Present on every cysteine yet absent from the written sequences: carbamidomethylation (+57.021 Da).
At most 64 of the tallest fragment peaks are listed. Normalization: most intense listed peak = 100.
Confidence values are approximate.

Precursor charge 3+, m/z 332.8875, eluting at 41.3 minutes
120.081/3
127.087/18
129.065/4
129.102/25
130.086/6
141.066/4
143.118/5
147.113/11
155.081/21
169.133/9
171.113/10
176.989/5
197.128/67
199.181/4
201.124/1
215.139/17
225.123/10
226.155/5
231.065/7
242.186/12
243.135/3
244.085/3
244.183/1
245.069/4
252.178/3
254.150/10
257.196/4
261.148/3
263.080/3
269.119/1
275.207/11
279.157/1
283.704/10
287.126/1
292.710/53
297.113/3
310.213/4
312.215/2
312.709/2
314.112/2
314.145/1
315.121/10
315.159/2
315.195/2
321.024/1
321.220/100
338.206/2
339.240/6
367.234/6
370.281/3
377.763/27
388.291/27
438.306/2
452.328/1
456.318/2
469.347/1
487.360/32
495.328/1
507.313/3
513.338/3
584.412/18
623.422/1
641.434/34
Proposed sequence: ELLGPVLKK [very high, 99%]
Mods: none | Molecular formula: C47H85N11O12 | Monoisotopic mass: 995.6379 Da | Precursor mass error: +2.8 ppm | Bond coverage: 7 of 8 | Organism: Homo sapiens | Precursor neutral mass: 995.641 Da | Order not shown by the fragments: E1-L2
Interpreted peaks:
ion	m/z
y(1) +K	147.113
y(2) +K	275.207
y(3) +L	388.291
y(4) +V	487.360
y(4)++	244.183
y(5) +P	584.412
y(5)++	292.710
y(6) +G	641.434
y(6)++	321.220
y(7)++ +L	377.763
y(7)+++	252.178
b(2) +EL	243.135
y(1)-H2O	129.102
y(1)-NH3	130.086
y(2)-H2O	257.196
y(3)-H2O	370.281
y(4)-H2O	469.347
y(6)-NH3++	312.709
b(2)-H2O	225.123
b(3)-H2O	338.206
a(2)	215.139
internal-GP-CO	127.087
internal-LG-CO	143.118
internal-GP	155.081
internal-PV-CO	169.133
internal-LG	171.113
internal-PV	197.128
internal-LK	242.186
internal-GPV	254.150
internal-PVL	310.213
internal-LGPV	367.234
internal-PVLK	438.306

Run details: Sample source (organism): Homo sapiens. Digestion protease: trypsin. The technique used to fragment the peptides was HCD.